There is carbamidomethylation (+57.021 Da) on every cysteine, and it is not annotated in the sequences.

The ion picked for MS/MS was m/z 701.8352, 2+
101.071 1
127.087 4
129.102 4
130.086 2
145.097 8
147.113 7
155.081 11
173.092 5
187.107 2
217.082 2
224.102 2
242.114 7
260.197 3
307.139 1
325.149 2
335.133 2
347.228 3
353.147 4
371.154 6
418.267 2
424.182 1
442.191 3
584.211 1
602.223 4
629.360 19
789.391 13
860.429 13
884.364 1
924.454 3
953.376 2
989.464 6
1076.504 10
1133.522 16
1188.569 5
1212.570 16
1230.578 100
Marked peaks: y1 +K = 147.113, y2 +I = 260.197, y3 +S = 347.228, y4 +A = 418.267, y6 +PN = 629.360, y7 +C = 789.391, y8 +A = 860.429, y9 +E = 989.464, y10 +S = 1076.504, y11 +G = 1133.522, y12 +P = 1230.578, b2 +TA = 173.092, y1-H2O = 129.102, y1-NH3 = 130.086, y12-H2O = 1212.570, b2-H2O = 155.081, a2 = 145.097, int SE = 217.082, int PGS-H2O = 224.102, int PGS = 242.114, int PGSE = 371.154, int PGSEA = 442.191, int PGSEAC = 602.223
Likeliest peptide: TAPGSEACPNASIK
Confidence: 99%
PTMs: only the fixed ones
Matched intensity: 90%
Bonds covered: 11 of 13
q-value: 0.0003
Source protein: SUEL-type lectin domain-containing protein (NEMVEDRAFT_v1g174671, A7SV21)
Protein positions: 123-136
Residues the ladder does not order: T1-A2, P9-N10

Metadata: The sample is from Nematostella vectensis. Enzyme used for proteolysis: trypsin. Analysis was carried out on Q Exactive. These are deconvoluted peaks, so an ion of higher charge, the precursor included, can appear at its 1+ m/z.